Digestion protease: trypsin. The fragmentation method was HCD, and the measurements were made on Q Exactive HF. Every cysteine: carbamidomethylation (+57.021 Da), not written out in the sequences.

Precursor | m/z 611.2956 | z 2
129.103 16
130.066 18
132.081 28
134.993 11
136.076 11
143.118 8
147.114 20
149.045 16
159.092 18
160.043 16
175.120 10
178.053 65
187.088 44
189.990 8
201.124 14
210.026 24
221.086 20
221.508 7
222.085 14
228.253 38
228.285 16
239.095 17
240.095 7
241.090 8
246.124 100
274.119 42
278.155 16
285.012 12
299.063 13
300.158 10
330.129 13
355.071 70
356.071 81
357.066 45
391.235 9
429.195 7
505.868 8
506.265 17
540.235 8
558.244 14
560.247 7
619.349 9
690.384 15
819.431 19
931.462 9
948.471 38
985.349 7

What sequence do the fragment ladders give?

The precursor ion (m/z 611.2956, charge 2+) has a neutral mass of 1220.577 Da.

For the y series, read from the C-terminus and start from water plus a proton (19.018):
y1 147.114: +128.096 = K
y2 278.155: +131.041 = M
y3 391.235: +113.080 = L/I
y4 506.265: +115.030 = D
y5 619.349: +113.084 = L/I
y6 690.384: +71.035 = A
y7 819.431: +129.047 = E
y8 948.471: +129.040 = E
Spacing between the final y ion and MH+: 273.11 = a gap (could be C(+57.02) + L/I, or S + W, in either order)

The steps fix [gap 273.11]EEALDLMK, where a mass stands for residues that they leave open. Mass does not tell L from I, so L stands for either.

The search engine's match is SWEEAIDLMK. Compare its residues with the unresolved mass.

- SW: calculated 273.111, observed 273.11
The peptide's calculated mass is 1220.575 Da.

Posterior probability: 99%
Assignments:
246.124	a2
274.119	b2
948.471	y8
147.114	y1
819.431	y7
159.092	imm W
506.265	y4
129.103	y1-H2O
278.155	y2
690.384	y6
330.129	internal EEA
300.158	internal AID
391.235	y3
619.349	y5
429.195	internal EAID